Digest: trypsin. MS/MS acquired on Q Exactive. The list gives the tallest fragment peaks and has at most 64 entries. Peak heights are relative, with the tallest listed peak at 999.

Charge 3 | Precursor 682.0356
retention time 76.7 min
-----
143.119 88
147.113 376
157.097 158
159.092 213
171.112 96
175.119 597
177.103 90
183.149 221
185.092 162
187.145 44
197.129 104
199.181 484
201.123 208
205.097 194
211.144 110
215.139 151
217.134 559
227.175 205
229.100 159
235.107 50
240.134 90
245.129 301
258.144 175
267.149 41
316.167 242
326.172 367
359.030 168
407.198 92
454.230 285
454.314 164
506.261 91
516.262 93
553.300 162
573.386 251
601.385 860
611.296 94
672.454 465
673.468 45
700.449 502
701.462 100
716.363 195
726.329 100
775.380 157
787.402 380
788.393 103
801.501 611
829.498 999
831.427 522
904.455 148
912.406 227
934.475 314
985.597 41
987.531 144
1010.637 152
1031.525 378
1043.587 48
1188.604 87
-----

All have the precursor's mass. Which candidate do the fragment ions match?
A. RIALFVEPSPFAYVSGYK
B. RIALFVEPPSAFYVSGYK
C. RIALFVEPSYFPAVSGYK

Choose A, RIALFVEPSPFAYVSGYK.

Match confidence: almost certain
Interpreted peaks:
  147.113 y1+ +K
  454.230 y4+ +SGY
  553.300 y5+ +V
  716.363 y6+ +Y
  787.402 y7+ +A
  934.475 y8+ +F
  1031.525 y9+ +P
  516.262 y9++
  454.314 b4+
  601.385 b5+ +F
  700.449 b6+ +V
  829.498 b7+ +E
  573.386 a5+
  672.454 a6+
  801.501 a7+
  316.167 internal PFA
  326.172 internal VEP